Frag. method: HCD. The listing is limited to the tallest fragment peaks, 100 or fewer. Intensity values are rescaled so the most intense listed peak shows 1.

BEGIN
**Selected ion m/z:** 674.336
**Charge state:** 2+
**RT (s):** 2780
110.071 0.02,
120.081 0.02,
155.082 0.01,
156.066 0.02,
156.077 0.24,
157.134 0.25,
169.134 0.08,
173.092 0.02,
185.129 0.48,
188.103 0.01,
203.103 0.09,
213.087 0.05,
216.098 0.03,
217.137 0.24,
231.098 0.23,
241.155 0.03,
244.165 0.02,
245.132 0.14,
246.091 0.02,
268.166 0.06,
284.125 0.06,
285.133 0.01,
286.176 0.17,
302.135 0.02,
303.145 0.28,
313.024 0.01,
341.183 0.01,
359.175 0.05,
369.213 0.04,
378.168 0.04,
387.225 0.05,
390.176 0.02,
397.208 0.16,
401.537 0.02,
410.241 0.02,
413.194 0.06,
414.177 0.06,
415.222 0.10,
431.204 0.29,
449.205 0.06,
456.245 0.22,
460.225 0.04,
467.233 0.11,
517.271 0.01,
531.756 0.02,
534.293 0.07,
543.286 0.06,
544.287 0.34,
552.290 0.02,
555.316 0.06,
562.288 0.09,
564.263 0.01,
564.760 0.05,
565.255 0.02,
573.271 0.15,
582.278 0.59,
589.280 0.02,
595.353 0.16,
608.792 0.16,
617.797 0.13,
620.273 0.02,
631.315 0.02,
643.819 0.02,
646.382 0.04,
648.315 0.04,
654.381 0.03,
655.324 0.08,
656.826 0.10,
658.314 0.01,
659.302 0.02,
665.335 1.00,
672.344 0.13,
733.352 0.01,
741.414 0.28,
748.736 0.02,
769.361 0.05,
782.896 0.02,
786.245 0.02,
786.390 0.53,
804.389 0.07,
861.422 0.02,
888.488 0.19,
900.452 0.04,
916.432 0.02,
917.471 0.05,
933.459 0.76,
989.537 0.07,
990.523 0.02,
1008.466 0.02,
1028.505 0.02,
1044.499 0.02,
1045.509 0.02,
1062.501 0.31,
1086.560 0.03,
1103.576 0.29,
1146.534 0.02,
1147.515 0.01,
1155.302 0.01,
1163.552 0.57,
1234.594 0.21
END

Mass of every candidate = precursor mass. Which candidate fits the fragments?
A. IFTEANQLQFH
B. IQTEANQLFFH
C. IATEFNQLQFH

Answer: C
Matching b and y ions: 11 for A, 5 for B and 20 for C.

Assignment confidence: confident
Labelled peaks: {"y1+": 156.077, "y2+": 303.145, "y3+": 431.204, "y4+": 544.287, "y5+": 672.344, "y6+": 786.390, "y7+": 933.459, "y7++": 467.233, "y8+": 1062.501, "y8++": 531.756, "y9+": 1163.552, "y9++": 582.278, "y10+": 1234.594, "y10++": 617.797, "b2+": 185.129, "b3+": 286.176, "b4+": 415.222, "b5+": 562.288, "b7+": 804.389, "b8+": 917.471, "y2-H2O+": 285.133, "y3-H2O+": 413.194, "y3-NH3+": 414.177, "y5-NH3+": 655.324, "y6-NH3+": 769.361, "y7-NH3+": 916.432, "y8-H2O+": 1044.499, "y9-H2O++": 573.271, "y10-H2O++": 608.792, "b3-H2O+": 268.166, "b4-H2O+": 397.208, "b6-H2O+": 658.314, "b6-NH3+": 659.302, "b8-NH3+": 900.452, "b9-NH3+": 1028.505, "a2+": 157.134, "a4+": 387.225, "a5+": 534.293, "p-H2O++": 665.335, "AT-H2O internal": 155.082, "AT internal": 173.092, "TE-CO internal": 203.103, "TE-H2O internal": 213.087, "TE internal": 231.098, "ATE-H2O internal": 284.125, "ATE internal": 302.135, "TEF internal": 378.168, "FNQ internal": 390.176, "ATEF internal": 449.205, "Imm-H": 110.071, "Imm-F": 120.081, "y8-H2O+ M+1": 1045.509}